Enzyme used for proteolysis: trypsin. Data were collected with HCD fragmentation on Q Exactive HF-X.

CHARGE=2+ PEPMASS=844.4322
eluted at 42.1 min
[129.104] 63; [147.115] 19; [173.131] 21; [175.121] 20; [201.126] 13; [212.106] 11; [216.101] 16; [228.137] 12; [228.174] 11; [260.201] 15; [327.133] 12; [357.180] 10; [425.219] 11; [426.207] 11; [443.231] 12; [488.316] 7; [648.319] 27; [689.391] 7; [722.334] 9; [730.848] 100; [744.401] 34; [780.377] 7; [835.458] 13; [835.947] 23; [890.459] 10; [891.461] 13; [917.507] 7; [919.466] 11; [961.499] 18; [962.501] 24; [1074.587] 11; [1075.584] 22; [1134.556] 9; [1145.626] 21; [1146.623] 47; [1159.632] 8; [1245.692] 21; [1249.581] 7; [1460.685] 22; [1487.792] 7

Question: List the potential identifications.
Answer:
1. KVPNDSQANMDDILK [very strong]

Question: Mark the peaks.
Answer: 129.104: y1-H2O, 147.115: y1, 228.174: b2, 260.201: y2, 327.133: int(PND), 426.207: int(VPND), 488.316: y4, 722.334: y13-NH3^2, 730.848: y13^2, 780.377: y14^2, 919.466: y8, 1134.556: y10, 1249.581: y11, 1460.685: y13

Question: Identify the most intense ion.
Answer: The ion at m/z 730.848 is y13^2, corresponding to the last 13 residues (PNDSQANMDDILK), charge 2+.

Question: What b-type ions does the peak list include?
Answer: b2.